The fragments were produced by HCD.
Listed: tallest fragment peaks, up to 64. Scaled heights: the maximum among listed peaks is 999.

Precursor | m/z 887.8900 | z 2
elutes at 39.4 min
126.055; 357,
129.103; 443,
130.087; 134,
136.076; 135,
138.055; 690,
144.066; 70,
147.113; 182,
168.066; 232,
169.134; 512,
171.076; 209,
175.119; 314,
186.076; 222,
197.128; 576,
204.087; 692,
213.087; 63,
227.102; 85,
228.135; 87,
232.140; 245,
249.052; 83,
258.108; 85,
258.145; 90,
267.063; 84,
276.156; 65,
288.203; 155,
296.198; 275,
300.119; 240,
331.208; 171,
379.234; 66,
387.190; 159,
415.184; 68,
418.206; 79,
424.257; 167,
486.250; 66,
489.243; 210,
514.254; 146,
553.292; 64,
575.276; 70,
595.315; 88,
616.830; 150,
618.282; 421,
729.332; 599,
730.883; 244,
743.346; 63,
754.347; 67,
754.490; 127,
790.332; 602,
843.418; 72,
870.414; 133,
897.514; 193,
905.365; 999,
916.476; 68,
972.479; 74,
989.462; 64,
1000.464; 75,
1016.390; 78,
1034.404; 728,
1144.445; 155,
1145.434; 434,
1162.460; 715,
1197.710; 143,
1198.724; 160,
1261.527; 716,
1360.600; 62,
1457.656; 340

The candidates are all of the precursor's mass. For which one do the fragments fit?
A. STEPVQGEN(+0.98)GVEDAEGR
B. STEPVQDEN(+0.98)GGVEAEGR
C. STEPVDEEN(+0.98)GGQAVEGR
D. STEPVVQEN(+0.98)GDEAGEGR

D.

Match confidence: 99%
Peak annotations: 905.37: y9; 1034.40: y10; 1261.53: y12; 1162.46: y11; 790.33: y8; 729.33: y14^2; 197.13: internal-PV; 169.13: internal-PV-CO; 1145.43: y11-NH3; 618.28: y6; 1457.66: y14; 175.12: y1; 296.20: internal-PVV; 232.14: y2; 300.12: b3-H2O; 489.24: y5; 171.08: b2-H2O; 424.26: internal-PVVQ; 387.19: a4; 1144.45: y11-H2O; 514.25: b5; 870.41: b8; 595.32: b6-H2O; 228.14: internal-VQ; 258.11: internal-QE; 227.10: internal-EP; 418.21: y4; 1016.39: y10-H2O; 415.18: b4; 1360.60: y13